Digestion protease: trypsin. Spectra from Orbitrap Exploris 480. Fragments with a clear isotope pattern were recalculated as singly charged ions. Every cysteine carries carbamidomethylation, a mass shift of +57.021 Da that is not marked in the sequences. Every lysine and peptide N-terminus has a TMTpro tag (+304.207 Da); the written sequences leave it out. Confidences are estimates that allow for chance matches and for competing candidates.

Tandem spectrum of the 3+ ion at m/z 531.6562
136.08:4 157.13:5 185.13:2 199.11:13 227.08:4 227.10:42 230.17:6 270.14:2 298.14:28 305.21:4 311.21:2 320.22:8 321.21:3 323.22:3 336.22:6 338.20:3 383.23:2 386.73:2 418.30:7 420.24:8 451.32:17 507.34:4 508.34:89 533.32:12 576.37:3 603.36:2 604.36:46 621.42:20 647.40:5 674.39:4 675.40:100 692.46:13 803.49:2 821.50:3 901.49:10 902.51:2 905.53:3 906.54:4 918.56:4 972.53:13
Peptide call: DLAAPEAIGK - 99%
Theoretical neutral mass: 1591.9431 Da | Matched intensity: 87% | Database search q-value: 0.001 | Observed mass: 1591.947 Da | Cleavage: one end was not made by the enzyme
Fragment annotation: y1 +K at 451.32 | y2 +G at 508.34 | y3 +I at 621.42 | y3^2+ at 311.21 | y4 +A at 692.46 | y5 +E at 821.50 | y6 +P at 918.56 | b1 +D at 420.24 | b2 +L at 533.32 | b3 +A at 604.36 | b4 +A at 675.40 | b6 +PE at 901.49 | b7 +A at 972.53 | y5-H2O at 803.49 | a3 at 576.37 | a4 at 647.40 | internal LA-CO at 157.13 | internal LA at 185.13 | internal PE-CO at 199.11 | internal PE at 227.10 | internal APE at 298.14 | tag ion at 305.21